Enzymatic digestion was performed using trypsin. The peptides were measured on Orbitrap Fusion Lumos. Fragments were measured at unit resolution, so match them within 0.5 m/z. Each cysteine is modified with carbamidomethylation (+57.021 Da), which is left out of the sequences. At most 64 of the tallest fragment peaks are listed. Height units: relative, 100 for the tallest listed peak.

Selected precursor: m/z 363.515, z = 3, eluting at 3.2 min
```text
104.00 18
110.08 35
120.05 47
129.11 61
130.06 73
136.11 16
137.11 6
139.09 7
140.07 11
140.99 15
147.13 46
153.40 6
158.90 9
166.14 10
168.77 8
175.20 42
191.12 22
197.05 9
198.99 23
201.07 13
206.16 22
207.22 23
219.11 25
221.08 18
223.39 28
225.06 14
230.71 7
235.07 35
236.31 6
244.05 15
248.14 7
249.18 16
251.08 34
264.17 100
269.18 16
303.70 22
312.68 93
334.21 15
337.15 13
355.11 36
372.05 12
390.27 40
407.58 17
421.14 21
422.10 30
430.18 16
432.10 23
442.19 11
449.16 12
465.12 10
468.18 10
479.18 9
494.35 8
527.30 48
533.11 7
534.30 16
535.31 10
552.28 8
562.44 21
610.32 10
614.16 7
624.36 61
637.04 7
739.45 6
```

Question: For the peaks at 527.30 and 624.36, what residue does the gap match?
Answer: Subtraction gives 97.06, which matches the residue mass of proline (P) (97.05).

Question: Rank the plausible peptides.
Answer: {"MFADPHSKR": 0.99}

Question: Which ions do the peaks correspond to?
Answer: 110.08 = immonium H | 120.05 = immonium F | 175.20 = y1 | 251.08 = a2 | 264.17 = y4²⁺ | 312.68 = y5²⁺ | 390.27 = y3 | 527.30 = y4 | 624.36 = y5 | 739.45 = y6

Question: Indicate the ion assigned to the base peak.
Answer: The ion at m/z 264.17 is y4²⁺, corresponding to the last 4 residues (HSKR), charge 2+.

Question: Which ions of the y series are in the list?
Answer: y1, y3, y4, y5 and y6.